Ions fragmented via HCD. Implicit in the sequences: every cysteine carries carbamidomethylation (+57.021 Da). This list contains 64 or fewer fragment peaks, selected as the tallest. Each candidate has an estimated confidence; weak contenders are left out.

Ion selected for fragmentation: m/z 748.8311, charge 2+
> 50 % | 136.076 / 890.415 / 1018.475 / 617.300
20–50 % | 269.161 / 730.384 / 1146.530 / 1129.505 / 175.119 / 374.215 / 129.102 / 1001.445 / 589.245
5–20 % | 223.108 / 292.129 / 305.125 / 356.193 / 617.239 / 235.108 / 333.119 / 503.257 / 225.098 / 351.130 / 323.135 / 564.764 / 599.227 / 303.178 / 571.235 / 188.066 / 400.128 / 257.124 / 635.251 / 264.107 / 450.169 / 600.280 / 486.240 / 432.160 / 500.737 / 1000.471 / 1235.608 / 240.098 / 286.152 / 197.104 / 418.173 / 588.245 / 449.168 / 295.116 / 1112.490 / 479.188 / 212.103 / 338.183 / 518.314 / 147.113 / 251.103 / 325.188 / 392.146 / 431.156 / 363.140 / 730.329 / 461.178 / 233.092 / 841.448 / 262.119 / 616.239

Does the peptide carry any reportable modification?
Yes. Present: carbamylation on the N-terminus.

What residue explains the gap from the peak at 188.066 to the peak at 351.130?
The spacing comes out at 163.064. That corresponds to tyrosine (Y), residue mass 163.063.

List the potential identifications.
[Carbamyl]-GSYQQCINEAQR (prob. 0.99)

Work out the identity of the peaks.
136.076 Y immonium; 890.415 y7; 1018.475 y8; 617.300 y5; 730.384 y6; 1146.530 y9; 1129.505 y9-NH3; 175.119 y1; 374.215 y3; 1001.445 y8-NH3; 223.108 int. SY-CO; 292.129 int. YQ; 333.119 b3-H2O; 503.257 y4; 351.130 b3; 323.135 a3; 564.764 y9-H2O++; 303.178 y2; 188.066 b2; 257.124 int. QQ; 600.280 y5-NH3; 500.737 y8-H2O++; 1000.471 y8-H2O; 286.152 y2-NH3; 479.188 b4; 251.103 int. SY; 461.178 b4-H2O; 233.092 int. SY-H2O

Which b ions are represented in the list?
b2, b3 and b4.